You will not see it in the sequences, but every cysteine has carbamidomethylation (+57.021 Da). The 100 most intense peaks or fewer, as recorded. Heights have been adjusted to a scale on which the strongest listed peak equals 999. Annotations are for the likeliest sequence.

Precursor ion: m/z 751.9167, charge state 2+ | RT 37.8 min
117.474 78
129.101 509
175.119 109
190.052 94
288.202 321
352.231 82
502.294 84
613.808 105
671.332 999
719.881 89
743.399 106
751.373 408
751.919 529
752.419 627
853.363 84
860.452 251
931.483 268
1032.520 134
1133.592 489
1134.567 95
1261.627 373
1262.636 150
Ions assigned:
y1 175.119
y8 860.452
y9 931.483
y10 1032.520
y11 1133.592
y12 1261.627
b3-H2O 352.231
prec-NH3^2 743.399
y12 isotope 1262.636
Best candidate: KIQTTATTQAVQGR
Conf.: highly likely
Mods: none
Formula: C62H111N21O22
Calculated mass: 1501.8213 Da
Error: -1.6 ppm
Protein match: Neurobeachin (Nbea, Q9EPN1)
Location: 1269-1282
Organism: Mus musculus
Precursor neutral mass: 1501.819 Da

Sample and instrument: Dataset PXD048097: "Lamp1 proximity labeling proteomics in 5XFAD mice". The sample under study is from Mus musculus. Protease: trypsin. Instrument = Q Exactive; fragmentation = HCD.